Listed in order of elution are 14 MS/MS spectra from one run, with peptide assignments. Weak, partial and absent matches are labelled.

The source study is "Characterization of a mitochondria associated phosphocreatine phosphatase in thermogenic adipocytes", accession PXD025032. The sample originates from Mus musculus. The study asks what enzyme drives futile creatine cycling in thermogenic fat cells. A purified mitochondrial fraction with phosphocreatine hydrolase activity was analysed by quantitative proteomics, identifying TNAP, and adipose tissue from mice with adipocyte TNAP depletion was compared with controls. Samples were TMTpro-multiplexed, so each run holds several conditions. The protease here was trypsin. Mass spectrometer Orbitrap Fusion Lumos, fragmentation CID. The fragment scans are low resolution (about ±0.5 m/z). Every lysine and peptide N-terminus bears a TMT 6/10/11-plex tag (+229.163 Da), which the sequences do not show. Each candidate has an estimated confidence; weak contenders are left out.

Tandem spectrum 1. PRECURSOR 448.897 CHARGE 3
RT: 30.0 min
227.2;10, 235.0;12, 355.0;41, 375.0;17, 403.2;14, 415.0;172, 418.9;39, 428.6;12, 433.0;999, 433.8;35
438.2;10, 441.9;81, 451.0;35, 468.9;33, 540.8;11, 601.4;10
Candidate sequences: unidentified

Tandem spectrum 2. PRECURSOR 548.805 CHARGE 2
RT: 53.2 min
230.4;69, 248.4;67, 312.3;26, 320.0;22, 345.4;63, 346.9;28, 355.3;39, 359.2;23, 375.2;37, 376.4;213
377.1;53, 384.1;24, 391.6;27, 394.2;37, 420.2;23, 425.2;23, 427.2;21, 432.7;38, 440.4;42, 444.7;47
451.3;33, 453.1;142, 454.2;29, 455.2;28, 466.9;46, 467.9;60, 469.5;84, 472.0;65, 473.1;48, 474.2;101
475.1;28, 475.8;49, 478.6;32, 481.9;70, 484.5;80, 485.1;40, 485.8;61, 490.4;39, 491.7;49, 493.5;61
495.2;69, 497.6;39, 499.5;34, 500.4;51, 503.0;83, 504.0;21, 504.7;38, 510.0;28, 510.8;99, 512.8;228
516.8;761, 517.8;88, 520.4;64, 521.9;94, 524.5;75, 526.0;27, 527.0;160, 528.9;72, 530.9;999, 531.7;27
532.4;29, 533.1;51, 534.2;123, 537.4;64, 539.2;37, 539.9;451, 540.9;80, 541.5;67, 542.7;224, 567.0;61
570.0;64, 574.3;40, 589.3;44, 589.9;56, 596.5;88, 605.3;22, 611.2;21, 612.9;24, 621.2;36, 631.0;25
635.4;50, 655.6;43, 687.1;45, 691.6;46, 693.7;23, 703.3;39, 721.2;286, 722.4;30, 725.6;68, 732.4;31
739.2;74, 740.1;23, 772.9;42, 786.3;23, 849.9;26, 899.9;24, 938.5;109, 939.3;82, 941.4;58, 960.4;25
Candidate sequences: no confident match

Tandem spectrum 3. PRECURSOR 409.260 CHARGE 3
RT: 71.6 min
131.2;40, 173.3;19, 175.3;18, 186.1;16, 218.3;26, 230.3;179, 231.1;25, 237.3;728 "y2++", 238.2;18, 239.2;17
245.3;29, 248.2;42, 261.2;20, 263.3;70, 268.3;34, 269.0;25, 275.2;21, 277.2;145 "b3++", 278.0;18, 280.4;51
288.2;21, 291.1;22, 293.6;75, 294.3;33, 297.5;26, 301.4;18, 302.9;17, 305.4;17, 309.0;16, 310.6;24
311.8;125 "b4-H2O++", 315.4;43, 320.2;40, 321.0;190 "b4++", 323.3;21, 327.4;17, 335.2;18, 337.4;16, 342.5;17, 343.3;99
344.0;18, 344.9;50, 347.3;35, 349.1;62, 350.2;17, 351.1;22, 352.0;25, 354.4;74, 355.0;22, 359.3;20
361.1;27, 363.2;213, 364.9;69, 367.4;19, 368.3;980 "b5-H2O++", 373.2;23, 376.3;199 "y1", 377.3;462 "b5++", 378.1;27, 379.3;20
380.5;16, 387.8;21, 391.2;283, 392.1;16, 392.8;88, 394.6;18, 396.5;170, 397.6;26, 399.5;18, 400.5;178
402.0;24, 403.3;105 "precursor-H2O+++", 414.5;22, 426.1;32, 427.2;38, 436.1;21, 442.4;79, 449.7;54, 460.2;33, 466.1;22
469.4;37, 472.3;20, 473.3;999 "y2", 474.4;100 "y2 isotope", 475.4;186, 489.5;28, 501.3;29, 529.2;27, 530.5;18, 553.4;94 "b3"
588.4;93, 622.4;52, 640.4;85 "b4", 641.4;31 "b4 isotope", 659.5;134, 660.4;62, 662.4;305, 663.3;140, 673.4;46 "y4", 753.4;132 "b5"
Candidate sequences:
#1 HSVSLPK (prob. 0.55)

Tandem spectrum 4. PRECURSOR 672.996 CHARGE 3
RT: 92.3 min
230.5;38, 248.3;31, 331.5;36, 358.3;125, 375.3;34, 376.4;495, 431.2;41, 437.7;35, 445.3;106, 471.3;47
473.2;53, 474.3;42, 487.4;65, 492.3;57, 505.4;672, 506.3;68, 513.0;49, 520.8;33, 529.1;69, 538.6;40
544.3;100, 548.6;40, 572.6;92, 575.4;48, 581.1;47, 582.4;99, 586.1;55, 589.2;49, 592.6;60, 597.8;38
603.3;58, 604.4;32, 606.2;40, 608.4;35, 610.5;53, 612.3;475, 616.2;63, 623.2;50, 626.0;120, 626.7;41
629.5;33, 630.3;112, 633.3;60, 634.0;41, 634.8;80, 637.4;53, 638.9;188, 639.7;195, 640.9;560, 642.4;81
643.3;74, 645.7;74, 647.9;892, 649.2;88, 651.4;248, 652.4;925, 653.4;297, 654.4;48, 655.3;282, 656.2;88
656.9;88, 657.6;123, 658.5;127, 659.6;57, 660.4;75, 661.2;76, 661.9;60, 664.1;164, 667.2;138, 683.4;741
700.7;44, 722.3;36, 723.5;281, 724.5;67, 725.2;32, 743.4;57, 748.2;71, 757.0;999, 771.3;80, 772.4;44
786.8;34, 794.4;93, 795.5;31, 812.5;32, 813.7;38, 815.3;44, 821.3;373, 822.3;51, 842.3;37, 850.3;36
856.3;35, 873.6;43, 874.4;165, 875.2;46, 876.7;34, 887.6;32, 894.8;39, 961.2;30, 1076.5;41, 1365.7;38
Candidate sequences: no reliable match

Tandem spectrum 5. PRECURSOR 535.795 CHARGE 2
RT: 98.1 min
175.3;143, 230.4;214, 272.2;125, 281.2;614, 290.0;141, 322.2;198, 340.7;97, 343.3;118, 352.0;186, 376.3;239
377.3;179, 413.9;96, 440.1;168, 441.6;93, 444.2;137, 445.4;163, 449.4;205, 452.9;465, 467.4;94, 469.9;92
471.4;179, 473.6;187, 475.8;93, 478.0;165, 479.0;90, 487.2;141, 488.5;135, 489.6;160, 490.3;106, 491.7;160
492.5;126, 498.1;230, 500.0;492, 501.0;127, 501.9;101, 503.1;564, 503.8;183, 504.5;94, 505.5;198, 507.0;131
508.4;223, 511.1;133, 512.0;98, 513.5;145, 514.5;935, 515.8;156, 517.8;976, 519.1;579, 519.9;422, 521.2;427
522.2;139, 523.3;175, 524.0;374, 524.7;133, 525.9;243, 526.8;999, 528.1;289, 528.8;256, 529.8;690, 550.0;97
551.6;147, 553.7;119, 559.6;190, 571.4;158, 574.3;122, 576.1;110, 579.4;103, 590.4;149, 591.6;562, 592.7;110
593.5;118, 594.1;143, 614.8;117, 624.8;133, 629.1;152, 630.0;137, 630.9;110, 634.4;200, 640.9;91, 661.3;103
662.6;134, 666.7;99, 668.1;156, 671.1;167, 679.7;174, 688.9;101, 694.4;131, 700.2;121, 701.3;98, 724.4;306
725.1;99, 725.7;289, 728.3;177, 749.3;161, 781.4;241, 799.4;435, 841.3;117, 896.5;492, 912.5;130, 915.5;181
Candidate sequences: no confident match

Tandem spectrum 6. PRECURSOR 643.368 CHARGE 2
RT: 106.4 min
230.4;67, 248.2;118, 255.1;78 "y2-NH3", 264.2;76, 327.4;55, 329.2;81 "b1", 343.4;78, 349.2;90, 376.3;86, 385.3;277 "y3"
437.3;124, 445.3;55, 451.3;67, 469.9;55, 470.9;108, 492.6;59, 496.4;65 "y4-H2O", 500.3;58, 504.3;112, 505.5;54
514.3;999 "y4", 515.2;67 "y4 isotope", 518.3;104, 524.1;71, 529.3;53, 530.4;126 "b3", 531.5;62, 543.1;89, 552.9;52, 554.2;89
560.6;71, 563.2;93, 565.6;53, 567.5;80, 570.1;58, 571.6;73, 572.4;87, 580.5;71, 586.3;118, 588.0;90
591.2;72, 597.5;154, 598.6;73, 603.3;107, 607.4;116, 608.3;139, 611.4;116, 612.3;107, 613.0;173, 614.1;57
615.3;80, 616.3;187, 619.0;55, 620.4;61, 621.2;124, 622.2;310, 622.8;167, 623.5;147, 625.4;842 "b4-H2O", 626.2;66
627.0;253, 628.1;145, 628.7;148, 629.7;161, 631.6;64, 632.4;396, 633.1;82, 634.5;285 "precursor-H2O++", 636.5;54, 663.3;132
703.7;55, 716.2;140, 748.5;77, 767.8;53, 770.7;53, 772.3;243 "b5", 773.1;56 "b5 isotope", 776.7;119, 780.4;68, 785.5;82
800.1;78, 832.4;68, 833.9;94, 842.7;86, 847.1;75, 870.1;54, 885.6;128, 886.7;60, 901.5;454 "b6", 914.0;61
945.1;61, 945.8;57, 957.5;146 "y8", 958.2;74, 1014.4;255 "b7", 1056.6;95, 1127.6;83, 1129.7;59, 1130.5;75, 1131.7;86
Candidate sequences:
#1 VSNLEELPR (prob. 0.60)

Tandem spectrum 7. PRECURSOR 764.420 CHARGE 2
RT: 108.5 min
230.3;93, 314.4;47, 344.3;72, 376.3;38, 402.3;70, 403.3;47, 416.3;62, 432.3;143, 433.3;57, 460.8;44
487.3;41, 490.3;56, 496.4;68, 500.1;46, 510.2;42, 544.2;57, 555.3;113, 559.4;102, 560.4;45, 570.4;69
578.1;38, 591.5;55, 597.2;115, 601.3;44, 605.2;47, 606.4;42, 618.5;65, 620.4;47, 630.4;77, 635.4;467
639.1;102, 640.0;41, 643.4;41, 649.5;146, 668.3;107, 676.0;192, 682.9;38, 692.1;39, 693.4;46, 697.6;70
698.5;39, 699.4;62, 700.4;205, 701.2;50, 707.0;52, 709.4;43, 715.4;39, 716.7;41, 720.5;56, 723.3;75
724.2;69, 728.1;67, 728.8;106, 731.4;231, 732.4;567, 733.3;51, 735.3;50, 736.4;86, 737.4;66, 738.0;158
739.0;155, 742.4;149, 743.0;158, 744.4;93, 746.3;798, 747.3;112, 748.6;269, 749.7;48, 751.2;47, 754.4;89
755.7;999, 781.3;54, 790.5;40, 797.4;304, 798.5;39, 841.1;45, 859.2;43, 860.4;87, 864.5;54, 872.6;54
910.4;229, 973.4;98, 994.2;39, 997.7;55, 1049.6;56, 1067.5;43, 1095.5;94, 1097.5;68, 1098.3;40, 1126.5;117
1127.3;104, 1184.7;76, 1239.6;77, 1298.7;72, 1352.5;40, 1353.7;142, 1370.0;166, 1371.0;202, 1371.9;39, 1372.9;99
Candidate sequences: no peptide assigned

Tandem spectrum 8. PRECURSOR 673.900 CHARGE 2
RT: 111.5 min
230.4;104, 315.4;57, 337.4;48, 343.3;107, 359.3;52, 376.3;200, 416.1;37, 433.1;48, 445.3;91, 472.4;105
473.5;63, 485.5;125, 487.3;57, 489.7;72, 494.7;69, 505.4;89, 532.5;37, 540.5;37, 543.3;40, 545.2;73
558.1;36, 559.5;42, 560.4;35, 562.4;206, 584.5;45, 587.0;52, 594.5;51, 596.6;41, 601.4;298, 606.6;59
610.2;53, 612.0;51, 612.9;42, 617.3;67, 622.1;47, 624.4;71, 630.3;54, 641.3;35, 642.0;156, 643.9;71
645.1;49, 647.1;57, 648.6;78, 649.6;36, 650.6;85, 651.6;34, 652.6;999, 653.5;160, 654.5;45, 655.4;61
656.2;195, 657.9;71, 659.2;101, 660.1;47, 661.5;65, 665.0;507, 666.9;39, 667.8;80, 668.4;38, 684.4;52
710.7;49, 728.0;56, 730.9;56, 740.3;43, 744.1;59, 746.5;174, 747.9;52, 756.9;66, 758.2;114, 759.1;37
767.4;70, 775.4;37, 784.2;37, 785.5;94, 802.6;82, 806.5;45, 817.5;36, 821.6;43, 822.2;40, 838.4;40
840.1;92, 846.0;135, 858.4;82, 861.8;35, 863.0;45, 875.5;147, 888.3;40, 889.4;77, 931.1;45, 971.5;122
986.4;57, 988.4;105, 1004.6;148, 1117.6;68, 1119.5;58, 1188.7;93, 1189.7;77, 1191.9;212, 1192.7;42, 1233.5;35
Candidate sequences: no peptide assigned

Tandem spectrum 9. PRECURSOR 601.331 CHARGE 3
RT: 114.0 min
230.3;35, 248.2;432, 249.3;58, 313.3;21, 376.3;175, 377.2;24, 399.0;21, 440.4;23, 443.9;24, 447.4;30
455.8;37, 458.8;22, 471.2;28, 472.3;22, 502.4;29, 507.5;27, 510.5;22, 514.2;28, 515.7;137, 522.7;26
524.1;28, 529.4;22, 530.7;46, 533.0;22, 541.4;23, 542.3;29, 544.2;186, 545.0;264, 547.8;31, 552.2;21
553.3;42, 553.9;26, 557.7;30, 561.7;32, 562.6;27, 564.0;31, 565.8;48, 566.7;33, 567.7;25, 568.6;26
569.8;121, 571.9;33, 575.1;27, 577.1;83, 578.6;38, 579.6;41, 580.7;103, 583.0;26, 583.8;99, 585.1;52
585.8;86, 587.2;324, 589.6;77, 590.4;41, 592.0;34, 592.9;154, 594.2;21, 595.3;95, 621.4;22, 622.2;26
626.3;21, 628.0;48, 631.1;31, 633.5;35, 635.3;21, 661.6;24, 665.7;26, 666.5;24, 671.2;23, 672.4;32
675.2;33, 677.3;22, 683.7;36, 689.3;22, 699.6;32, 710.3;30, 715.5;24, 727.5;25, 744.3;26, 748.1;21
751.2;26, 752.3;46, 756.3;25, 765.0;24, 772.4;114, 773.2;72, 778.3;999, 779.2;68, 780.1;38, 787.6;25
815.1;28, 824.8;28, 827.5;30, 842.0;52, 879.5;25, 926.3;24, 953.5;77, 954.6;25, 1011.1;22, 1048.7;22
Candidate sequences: none found

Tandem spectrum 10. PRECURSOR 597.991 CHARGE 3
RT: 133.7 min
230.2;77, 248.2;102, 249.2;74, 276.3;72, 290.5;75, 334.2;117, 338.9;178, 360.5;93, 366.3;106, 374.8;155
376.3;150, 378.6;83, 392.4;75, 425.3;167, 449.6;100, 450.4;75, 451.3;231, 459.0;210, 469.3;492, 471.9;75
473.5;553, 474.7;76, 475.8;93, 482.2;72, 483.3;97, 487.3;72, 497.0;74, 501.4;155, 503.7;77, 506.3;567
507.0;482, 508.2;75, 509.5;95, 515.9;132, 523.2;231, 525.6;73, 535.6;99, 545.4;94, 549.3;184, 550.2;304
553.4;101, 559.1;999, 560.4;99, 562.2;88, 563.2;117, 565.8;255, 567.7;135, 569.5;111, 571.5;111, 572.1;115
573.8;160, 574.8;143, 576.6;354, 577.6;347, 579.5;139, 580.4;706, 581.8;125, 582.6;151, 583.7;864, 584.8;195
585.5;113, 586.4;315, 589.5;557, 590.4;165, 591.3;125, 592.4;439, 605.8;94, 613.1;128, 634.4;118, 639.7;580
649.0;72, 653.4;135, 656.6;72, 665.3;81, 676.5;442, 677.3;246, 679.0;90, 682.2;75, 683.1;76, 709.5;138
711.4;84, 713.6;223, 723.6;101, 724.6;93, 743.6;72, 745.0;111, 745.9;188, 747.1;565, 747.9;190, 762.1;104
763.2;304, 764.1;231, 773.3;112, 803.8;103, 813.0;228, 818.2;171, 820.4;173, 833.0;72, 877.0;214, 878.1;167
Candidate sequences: unidentified

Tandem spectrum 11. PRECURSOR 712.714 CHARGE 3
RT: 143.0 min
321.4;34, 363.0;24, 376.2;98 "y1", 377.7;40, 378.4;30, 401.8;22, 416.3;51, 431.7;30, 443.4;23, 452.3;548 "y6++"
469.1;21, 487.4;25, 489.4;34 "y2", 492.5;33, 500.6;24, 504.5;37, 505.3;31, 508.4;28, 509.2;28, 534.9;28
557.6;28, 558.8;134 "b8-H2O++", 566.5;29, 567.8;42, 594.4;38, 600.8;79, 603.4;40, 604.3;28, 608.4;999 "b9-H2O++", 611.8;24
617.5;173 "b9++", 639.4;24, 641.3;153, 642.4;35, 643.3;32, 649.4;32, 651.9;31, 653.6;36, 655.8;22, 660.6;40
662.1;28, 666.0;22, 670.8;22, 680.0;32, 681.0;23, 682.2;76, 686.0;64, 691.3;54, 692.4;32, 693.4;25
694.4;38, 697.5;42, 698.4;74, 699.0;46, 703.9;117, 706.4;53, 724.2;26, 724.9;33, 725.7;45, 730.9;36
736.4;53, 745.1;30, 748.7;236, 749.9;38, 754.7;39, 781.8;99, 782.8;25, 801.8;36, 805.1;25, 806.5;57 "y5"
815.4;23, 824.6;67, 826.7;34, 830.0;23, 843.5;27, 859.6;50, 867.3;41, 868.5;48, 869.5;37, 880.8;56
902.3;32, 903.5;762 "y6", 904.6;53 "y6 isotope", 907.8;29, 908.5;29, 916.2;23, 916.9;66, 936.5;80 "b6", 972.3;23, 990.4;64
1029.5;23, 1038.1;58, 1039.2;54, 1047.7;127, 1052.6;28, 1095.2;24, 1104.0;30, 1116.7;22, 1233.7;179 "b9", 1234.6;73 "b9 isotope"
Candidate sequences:
#1 IYAM[Oxidation]PDPTVPDSDIK (prob. 0.99)
Species: Mus musculus

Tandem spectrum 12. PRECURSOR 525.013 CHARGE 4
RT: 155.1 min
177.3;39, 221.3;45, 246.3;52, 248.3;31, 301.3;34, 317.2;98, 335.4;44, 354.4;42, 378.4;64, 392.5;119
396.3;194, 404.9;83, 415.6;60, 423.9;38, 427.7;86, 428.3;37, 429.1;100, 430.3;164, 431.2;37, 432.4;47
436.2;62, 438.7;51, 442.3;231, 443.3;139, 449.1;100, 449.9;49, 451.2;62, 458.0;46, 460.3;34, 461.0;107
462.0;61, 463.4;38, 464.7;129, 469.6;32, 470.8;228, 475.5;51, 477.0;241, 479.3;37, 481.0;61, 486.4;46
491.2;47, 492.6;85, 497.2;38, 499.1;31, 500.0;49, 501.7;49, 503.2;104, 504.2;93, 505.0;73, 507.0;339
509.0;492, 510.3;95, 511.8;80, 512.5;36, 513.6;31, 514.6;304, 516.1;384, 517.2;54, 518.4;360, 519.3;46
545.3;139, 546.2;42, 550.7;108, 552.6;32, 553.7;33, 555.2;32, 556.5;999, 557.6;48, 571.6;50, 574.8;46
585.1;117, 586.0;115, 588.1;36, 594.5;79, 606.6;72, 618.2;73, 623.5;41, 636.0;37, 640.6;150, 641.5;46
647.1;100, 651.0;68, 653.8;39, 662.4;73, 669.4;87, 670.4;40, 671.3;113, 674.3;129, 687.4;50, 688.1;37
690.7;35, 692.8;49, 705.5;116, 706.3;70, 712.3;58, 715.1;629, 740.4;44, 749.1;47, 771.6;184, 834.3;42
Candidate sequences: none found

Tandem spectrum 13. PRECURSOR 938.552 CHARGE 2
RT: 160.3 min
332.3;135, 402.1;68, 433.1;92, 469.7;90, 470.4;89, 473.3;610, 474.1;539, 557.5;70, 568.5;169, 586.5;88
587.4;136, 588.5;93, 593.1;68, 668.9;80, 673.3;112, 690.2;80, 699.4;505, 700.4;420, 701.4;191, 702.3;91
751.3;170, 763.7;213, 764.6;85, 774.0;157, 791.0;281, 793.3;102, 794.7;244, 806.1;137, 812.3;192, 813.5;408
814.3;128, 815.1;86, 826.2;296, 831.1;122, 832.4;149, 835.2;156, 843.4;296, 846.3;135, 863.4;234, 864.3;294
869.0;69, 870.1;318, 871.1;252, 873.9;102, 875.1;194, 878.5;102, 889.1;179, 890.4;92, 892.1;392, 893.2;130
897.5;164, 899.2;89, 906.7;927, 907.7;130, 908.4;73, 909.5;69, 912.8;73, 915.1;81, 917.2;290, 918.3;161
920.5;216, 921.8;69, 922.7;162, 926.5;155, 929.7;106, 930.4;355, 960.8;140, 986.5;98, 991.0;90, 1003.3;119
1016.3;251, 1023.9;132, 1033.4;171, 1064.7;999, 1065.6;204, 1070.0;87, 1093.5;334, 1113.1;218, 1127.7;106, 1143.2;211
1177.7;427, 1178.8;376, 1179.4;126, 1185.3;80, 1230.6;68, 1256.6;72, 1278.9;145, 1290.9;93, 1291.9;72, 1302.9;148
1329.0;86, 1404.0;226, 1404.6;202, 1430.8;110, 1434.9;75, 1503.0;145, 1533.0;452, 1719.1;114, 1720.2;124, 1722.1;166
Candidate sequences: unidentified

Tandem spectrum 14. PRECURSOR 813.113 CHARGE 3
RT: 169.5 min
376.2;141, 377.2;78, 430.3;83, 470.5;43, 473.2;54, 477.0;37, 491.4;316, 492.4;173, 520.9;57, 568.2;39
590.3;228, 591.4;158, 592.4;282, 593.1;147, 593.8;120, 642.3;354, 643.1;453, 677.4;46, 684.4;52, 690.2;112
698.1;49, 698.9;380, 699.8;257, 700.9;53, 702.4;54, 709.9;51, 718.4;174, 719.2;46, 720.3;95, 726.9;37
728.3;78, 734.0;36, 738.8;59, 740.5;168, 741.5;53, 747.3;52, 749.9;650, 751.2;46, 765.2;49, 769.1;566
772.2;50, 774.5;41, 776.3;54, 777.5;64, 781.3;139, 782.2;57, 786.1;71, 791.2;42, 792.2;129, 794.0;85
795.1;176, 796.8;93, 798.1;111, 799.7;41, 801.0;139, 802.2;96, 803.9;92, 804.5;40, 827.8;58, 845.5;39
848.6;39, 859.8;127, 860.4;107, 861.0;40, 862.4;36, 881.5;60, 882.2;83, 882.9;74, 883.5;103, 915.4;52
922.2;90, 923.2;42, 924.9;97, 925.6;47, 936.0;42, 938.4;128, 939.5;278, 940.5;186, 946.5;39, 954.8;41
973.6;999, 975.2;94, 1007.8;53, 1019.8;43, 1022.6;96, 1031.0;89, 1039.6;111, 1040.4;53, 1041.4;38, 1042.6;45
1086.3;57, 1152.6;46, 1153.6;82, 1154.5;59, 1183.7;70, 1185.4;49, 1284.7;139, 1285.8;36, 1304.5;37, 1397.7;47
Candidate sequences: no reliable match